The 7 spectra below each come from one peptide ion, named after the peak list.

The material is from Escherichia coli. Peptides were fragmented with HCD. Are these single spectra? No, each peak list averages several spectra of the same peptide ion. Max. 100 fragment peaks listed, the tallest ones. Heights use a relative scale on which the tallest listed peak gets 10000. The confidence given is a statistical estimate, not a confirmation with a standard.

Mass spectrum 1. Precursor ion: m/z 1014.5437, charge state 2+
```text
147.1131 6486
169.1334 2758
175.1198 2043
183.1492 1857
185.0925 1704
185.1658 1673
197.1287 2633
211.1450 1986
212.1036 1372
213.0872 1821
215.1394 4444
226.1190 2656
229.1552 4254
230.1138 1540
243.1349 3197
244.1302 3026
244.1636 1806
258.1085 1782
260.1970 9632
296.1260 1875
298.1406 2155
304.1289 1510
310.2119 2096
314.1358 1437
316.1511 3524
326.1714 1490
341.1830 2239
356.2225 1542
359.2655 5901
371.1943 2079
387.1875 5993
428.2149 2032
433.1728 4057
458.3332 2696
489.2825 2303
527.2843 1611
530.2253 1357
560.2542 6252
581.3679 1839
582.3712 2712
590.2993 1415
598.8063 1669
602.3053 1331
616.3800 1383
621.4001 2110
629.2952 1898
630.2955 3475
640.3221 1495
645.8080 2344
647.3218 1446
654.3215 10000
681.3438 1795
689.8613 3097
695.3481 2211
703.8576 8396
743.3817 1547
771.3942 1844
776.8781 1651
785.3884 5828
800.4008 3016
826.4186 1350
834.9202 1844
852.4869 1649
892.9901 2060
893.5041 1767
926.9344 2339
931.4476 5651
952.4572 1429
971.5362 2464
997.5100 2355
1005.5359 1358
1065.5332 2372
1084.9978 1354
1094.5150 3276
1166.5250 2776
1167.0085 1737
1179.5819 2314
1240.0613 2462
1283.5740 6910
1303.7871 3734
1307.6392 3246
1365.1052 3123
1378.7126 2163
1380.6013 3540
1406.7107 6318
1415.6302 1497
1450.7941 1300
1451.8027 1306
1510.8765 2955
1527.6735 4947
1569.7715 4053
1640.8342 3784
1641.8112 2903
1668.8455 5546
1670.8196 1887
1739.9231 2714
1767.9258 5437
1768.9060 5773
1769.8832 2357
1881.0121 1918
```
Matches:
  LEQYFDRINQ[Deamidated]VYVVLK (almost certain)
Assignments:
147.11: y1 +K
260.20: y2 +L
359.27: y3 +V
458.33: y4 +V
621.40: y5 +Y
893.50: y14²⁺
243.13: b2 +LE
371.19: b3 +Q
681.34: b5 +YF
952.46: b7 +DR
1065.53: b8 +I
1179.58: b9 +N
590.30: b9²⁺
1768.91: b14
1767.93: y14-H2O
645.81: b10-H2O²⁺
695.35: b11-H2O²⁺
776.88: b12-H2O²⁺
826.42: b13-H2O²⁺
215.14: a2
1005.54: precursor-H2O²⁺
1769.88: b14 M+1

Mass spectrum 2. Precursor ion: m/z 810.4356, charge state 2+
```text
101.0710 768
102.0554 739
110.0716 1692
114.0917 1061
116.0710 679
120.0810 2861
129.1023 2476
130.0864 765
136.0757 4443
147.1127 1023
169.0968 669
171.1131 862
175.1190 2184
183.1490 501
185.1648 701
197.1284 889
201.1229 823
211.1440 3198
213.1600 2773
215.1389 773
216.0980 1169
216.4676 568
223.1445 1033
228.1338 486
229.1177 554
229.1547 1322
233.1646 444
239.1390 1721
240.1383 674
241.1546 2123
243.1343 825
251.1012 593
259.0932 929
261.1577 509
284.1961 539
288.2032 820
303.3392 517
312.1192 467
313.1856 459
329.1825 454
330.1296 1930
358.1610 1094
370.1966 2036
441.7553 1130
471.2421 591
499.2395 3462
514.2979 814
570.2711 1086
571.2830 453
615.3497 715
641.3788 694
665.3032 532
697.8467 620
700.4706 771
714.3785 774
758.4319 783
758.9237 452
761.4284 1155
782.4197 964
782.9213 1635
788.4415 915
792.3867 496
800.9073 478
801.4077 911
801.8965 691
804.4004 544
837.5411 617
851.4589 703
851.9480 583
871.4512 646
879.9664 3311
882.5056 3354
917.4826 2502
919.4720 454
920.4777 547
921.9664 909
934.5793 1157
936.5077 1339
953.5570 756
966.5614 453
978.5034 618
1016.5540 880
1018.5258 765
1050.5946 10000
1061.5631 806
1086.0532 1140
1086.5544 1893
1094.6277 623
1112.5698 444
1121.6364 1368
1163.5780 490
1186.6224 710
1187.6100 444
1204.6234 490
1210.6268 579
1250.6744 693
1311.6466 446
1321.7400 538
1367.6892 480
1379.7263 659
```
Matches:
  [Acetyl]-VVEEAPAPGITPELR (almost certain)
Assignments:
175.12: y1 +R
288.20: y2 +L
514.30: y4 +PE
615.35: y5 +T
882.51: y8 +PGI
441.76: y8²⁺
1050.59: y10 +PA
1121.64: y11 +A
1250.67: y12 +E
1379.73: y13 +E
241.15: b2 +[Acetyl]-VV
370.20: b3 +E
499.24: b4 +E
570.27: b5 +A
936.51: y9-NH3
223.14: b2-H2O
114.09: a1
213.16: a2
471.24: a4
240.14: int(APA)
312.12: int(EEA-H2O)
330.13: int(EEA)
358.16: int(VEE)
102.06: E immonium
571.28: b5 M+1

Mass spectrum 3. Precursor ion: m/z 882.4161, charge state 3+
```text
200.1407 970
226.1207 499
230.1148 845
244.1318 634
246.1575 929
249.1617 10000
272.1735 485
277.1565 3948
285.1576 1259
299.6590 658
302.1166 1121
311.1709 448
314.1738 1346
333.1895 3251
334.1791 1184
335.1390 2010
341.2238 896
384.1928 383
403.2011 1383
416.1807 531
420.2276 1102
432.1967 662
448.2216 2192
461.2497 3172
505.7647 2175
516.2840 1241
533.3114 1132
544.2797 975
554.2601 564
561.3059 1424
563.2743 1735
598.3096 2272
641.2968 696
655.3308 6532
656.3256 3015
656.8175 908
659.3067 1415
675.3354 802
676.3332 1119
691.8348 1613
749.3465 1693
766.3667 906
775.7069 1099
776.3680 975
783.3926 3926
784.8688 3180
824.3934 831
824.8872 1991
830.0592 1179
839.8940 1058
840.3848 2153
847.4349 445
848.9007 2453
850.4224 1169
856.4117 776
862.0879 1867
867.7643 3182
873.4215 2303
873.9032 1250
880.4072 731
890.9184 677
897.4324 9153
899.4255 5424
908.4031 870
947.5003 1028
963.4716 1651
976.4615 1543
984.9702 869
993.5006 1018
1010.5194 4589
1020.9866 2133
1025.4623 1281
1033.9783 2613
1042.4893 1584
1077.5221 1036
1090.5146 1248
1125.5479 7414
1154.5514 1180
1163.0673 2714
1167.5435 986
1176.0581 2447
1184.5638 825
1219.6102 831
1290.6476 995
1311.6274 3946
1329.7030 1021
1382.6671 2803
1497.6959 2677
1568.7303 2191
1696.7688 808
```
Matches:
  LYGNLD[Carboxy]KTQADAWDINQGHQSAR (almost certain)
Assignments:
246.16: y2 +AR
333.19: y3 +S
461.25: y4 +Q
598.31: y5 +H
299.66: y5²⁺
655.33: y6 +G
783.39: y7 +Q
897.43: y8 +N
1010.52: y9 +I
505.76: y9²⁺
1125.55: y10 +D
563.27: y10²⁺
1311.63: y11 +W
656.33: y11²⁺
1382.67: y12 +A
691.83: y12²⁺
1497.70: y13 +D
749.35: y13²⁺
1568.73: y14 +A
784.87: y14²⁺
1696.77: y15 +Q
848.90: y15²⁺
899.43: y16²⁺ +T
963.47: y17²⁺ +K
277.16: b2 +LY
334.18: b3 +G
448.22: b4 +N
561.31: b5 +L
1077.52: b9
766.37: y7-NH3
880.41: y8-NH3
993.50: y9-NH3
839.89: y15-H2O²⁺
840.38: y15-NH3²⁺
890.92: y16-NH3²⁺
1033.98: y18-H2O²⁺
1090.51: y19-H2O²⁺
1176.06: y21-H2O²⁺
544.28: b5-NH3
659.31: b12-NH3²⁺
249.16: a2
420.23: a4
533.31: a5
230.11: int(TQ)
285.16: int(GNL)
302.12: int(WD)
335.14: int(YGN)
416.18: int(TQAD)
656.82: y11²⁺ M+1

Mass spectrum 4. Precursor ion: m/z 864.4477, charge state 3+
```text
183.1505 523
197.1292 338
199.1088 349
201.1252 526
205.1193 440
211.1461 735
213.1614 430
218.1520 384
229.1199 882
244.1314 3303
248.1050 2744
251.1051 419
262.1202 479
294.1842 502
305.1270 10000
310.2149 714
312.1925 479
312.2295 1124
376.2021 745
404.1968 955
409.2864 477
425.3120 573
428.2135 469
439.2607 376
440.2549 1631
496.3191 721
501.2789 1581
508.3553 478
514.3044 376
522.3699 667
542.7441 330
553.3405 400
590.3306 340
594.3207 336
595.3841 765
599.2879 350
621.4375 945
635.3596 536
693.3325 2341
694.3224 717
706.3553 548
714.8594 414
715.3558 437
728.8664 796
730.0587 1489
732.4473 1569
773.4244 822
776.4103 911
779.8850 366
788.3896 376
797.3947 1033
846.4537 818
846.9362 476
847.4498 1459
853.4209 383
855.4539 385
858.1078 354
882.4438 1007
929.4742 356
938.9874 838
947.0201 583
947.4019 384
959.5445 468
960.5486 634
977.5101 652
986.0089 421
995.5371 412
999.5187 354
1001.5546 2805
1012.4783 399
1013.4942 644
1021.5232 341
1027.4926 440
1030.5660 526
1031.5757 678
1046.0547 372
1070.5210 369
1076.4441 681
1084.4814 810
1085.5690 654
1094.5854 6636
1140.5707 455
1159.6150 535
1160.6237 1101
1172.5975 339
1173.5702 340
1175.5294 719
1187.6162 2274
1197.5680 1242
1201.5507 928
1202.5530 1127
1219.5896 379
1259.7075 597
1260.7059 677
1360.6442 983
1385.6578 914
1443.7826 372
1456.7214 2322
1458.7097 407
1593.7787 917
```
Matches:
  [Carbamyl]-GFGVPTLIAVHPENDPKGEGMAIAK (almost certain)
Assignments:
218.15: y2 +AK
590.33: y6
776.41: y8 +GE
1001.55: y10 +PK
501.28: y10²⁺
1456.72: y14
728.87: y14²⁺
1593.78: y15 +H
797.39: y15²⁺
846.94: y16²⁺ +V
882.44: y17²⁺ +A
938.99: y18²⁺ +I
995.54: y19²⁺ +L
1046.05: y20²⁺ +T
1094.59: y21²⁺ +P
248.11: b2 +[Carbamyl]-GF
305.13: b3 +G
404.20: b4 +V
1187.62: b23²⁺
201.13: y2-NH3
788.39: y15-H2O²⁺
1085.57: y21-H2O²⁺
1021.52: b20-NH3²⁺
376.20: a4
197.13: int(VP)
199.11: int(PT)
294.18: int(PTL-H2O)
312.19: int(PTL)
496.32: int(PTLIA)
595.38: int(PTLIAV)

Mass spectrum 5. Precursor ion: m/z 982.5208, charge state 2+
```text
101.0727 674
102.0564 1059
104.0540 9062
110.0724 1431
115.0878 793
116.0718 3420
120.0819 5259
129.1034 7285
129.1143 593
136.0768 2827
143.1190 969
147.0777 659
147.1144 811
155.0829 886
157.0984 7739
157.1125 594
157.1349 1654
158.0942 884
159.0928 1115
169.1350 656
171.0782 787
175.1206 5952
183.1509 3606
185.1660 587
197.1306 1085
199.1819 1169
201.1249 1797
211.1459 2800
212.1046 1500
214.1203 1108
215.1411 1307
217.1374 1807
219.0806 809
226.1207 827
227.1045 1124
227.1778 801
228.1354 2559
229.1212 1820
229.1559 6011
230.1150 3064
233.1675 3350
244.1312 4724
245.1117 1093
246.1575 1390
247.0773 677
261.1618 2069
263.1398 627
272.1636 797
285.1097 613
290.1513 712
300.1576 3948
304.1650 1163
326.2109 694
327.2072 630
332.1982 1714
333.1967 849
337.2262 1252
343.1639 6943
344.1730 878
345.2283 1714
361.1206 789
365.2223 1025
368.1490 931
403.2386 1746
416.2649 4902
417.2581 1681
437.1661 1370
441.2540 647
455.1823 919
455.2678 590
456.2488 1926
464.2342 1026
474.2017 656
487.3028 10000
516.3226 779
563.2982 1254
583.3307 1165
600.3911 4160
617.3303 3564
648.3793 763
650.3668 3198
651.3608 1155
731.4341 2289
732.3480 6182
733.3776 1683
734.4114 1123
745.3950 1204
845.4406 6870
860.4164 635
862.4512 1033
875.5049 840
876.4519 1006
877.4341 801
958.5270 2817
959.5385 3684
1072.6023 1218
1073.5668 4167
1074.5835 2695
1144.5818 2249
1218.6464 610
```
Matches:
  LFAAINDM[Oxidation]LLDMLAAVAR (almost certain)
Assignments:
175.12: y1 +R
246.16: y2 +A
345.23: y3 +V
416.26: y4 +A
487.30: y5 +A
600.39: y6 +L
731.43: y7 +M
959.54: y9 +LD
261.16: b2 +LF
332.20: b3 +A
403.24: b4 +A
516.32: b5 +I
745.40: b7 +ND
157.11: y1-H2O
158.09: y1-NH3
233.17: a2
290.15: int(FAA)
343.16: int(IND)
104.05: M immonium
120.08: F immonium
129.11: R immonium
333.20: b3 M+1
344.17: int(IND) M+1

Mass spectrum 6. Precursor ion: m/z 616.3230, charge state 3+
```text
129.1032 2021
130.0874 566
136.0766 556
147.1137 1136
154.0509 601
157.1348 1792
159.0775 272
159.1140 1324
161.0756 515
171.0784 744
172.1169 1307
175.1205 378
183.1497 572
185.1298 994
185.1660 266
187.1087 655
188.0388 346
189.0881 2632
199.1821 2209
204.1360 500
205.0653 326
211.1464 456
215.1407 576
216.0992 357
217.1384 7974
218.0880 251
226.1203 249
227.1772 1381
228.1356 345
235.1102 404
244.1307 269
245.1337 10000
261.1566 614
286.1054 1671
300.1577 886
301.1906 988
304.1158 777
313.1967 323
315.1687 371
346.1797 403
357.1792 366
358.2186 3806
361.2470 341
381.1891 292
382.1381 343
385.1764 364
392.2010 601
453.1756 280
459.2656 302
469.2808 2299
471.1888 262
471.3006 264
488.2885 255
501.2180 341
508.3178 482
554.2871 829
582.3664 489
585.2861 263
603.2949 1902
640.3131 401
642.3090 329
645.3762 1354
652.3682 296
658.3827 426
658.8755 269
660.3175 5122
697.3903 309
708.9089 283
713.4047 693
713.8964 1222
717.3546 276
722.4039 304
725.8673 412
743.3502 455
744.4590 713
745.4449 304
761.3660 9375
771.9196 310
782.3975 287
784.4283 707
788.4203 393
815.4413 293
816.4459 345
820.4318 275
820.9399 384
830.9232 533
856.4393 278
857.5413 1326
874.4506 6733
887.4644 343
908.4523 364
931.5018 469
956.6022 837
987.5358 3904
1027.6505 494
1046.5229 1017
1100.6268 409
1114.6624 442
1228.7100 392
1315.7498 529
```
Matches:
  SESVQ[Deamidated]SNSAVLVHFTLK (almost certain)
Assignments:
147.11: y1 +K
361.25: y3 +TL
508.32: y4 +F
645.38: y5 +H
744.46: y6 +V
857.54: y7 +L
956.60: y8 +V
1027.65: y9 +A
1114.66: y10 +S
1228.71: y11 +N
1315.75: y12 +S
658.38: y12²⁺
304.12: b3 +SES
129.10: y1-H2O
130.09: y1-NH3
713.90: y13-H2O²⁺
286.11: b3-H2O
385.18: b4-H2O
189.09: a2
658.88: y12²⁺ M+1

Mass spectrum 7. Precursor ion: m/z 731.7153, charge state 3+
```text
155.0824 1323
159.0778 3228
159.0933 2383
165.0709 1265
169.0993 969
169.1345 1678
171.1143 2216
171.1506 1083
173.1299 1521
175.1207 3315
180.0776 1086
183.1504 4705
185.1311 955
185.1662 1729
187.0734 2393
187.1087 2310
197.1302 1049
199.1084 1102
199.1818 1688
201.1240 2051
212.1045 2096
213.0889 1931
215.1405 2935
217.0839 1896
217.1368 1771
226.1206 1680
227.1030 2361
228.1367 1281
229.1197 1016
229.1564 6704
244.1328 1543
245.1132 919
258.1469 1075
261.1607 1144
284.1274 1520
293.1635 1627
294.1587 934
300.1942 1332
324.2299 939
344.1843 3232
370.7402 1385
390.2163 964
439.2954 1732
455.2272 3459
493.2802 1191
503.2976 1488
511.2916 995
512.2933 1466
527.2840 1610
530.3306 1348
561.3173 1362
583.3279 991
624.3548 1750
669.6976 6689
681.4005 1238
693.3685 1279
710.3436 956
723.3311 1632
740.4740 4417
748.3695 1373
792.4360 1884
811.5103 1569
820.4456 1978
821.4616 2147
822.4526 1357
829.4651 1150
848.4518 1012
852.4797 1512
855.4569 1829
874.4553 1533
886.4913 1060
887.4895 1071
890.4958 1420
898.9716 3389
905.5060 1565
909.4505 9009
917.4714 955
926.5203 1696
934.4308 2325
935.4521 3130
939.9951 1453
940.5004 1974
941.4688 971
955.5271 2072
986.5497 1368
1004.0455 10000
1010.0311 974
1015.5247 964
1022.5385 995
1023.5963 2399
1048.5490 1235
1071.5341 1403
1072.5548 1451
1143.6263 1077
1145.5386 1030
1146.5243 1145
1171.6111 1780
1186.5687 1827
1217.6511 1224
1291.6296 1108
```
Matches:
  GEPLSFRLDGVIPGWTEGLK and a sodium ion in place of a proton (+21.982 Da), position not fixed by the fragments (highly likely)
Assignments:
909.45: y8
455.23: y8²⁺
1022.54: y9 +I
561.32: y10²⁺ +V
855.46: y15²⁺
898.97: y16²⁺ +S
955.53: y17²⁺ +L
1004.05: y18²⁺ +P
669.70: y18³⁺
187.07: b2 +GE
284.13: b3 +P
1015.52: b9
1072.55: b10 +G
1171.61: b11 +V
300.19: y3-NH3
159.08: a2
1143.63: a11
159.09: W immonium